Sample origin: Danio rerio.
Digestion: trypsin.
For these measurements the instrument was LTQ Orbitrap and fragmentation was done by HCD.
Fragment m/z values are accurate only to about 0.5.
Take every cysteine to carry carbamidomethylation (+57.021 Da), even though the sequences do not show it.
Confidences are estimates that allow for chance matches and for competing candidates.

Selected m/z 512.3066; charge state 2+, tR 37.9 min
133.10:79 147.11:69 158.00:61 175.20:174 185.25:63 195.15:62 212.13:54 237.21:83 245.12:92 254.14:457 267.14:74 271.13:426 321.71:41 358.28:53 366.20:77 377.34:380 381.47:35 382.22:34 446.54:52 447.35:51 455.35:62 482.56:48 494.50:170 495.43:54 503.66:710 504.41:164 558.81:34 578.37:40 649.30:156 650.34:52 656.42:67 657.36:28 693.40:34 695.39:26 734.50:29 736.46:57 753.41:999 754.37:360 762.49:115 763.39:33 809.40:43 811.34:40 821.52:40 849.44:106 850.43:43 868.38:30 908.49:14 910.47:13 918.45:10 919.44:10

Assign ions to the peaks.
y1 +R 175.20
y6 656.42
y7 +P 753.41
y7++ 377.34
y8++ +R 455.35
b2 +NR 271.13
b5 +PPL 578.37
b6 +A 649.30
b7 +L 762.49
b8 +S 849.44
y1-NH3 158.00
y2-NH3 245.12
y3-NH3 358.28
y7-NH3 736.46
b2-NH3 254.14
a7 734.50
a8 821.52
p-H2O++ 503.66
b6 isotope 650.34
y6 isotope 657.36
y7 isotope 754.37
b7 isotope 763.39
b8 isotope 850.43

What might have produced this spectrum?
NRPPLALSR (0.99)

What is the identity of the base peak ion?
Ion y7 is the peak at m/z 753.41: the last 7 residues (PPLALSR), charge 1+.

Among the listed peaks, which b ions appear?
b2, b5, b6, b7 and b8.

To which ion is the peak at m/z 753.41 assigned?
m/z 753.41 represents y7, namely the last 7 residues (PPLALSR), charge 1+.

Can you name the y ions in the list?
y1, y6, y7 and y8.